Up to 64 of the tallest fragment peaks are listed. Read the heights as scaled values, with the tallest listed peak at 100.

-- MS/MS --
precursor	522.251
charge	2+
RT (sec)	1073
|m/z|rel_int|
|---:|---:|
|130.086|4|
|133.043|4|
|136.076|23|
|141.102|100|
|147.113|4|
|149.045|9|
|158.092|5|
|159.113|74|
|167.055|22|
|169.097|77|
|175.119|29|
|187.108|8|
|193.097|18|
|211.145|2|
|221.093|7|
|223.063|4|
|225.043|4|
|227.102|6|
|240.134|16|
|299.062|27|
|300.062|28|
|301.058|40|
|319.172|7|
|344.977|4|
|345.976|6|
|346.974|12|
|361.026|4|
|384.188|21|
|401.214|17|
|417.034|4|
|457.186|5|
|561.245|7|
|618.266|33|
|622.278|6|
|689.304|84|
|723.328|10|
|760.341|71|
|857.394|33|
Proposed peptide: SVPAAGC[Carbamidomethyl]PER
Probability: 0.99
Modifications: carbamidomethylation on C7
Molecular formula: C42H70N14O15S
Calculated monoisotopic mass: 1042.4866 Da
Organism: Equus caballus
Neutral mass: 1042.487 Da
Order not shown by the fragments: S1-V2, P8-E9
Peak labels: y6 = 689.304 | b2-H2O = 169.097 | a2 = 159.113 | y7 = 760.341 | y8 = 857.394 | y5 = 618.266 | y1 = 175.119 | y3-NH3 = 384.188 | y3 = 401.214 | internal-PAA = 240.134 | b2 = 187.108 | y4 = 561.245 | internal-PE = 227.102 | internal-PAAGC[Carbamidomethyl] = 457.186 | y1-NH3 = 158.092 | C(cam) immonium = 133.043

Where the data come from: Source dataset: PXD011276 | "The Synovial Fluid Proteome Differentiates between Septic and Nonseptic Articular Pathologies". The origin of the sample is Equus caballus. The study profiles the equine synovial fluid proteome to find protein markers that separate septic from non-septic joint disease, and osteoarthritis from osteochondrosis. Synovial fluid from clinically diagnosed horses and from healthy abattoir joints was compared by label-free quantitative proteomics. The runs here cover the healthy, osteoarthritis and osteochondrosis groups. Peptides were produced with trypsin as the protease. Run on Q Exactive.